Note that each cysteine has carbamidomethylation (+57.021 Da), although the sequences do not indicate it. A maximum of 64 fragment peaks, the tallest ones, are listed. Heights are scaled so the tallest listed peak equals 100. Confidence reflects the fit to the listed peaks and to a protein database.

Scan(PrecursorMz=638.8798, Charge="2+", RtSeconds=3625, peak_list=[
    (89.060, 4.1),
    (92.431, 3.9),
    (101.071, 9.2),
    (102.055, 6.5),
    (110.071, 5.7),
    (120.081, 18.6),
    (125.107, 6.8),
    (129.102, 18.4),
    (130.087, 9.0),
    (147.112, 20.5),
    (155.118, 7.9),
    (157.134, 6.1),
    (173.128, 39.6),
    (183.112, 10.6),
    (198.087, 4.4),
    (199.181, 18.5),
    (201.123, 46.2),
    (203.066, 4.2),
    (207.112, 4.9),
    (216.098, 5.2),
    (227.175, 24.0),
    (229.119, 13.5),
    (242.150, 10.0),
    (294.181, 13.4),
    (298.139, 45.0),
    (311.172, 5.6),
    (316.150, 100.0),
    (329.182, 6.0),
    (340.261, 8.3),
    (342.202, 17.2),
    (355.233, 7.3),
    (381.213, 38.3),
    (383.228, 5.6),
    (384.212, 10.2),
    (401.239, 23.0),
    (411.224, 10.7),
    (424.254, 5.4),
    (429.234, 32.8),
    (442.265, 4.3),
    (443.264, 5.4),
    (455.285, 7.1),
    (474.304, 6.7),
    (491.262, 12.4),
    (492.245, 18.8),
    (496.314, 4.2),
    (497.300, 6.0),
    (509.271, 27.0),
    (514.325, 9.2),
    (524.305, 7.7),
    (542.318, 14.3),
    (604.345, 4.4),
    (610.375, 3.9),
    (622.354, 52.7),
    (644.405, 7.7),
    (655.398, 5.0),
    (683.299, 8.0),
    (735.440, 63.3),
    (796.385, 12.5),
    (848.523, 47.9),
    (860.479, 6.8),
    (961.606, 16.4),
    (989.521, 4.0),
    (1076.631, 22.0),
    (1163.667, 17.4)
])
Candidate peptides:
1) LSDLLLLQSFK 60%
2) LSDILLLQSFK 35%
The I/L forms fit the peaks equally well.
Annotation, assuming the first: 101.071 -> imm(Q) | 120.081 -> imm(F) | 129.102 -> y1-H2O | 130.087 -> y1-NH3 | 147.112 -> y1 | 173.128 -> a2 | 183.112 -> b2-H2O | 198.087 -> int. QS-H2O | 199.181 -> int. LL-CO | 201.123 -> b2 | 203.066 -> int. SD | 216.098 -> int. QS | 227.175 -> int. LL | 229.119 -> int. DL | 242.150 -> int. LQ | 294.181 -> y2 | 298.139 -> b3-H2O | 311.172 -> int. LQS-H2O | 316.150 -> b3 | 329.182 -> int. LQS | 340.261 -> int. LLL | 342.202 -> int. DLL | 355.233 -> int. LLQ | 381.213 -> y3 | 401.239 -> a4 | 411.224 -> b4-H2O | 429.234 -> b4 | 442.265 -> int. LLQS | 455.285 -> int. DLLL | 491.262 -> y4-H2O | 492.245 -> y4-NH3 | 509.271 -> y4 | 514.325 -> a5 | 524.305 -> b5-H2O | 542.318 -> b5 | 604.345 -> y5-H2O | 622.354 -> y5 | 655.398 -> b6 | 735.440 -> y6 | 848.523 -> y7 | 961.606 -> y8 | 1076.631 -> y9 | 1163.667 -> y10

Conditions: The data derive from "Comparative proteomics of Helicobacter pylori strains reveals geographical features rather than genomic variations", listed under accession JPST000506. Sample conditions: organism: Helicobacter pylori. For digestion, trypsin was used.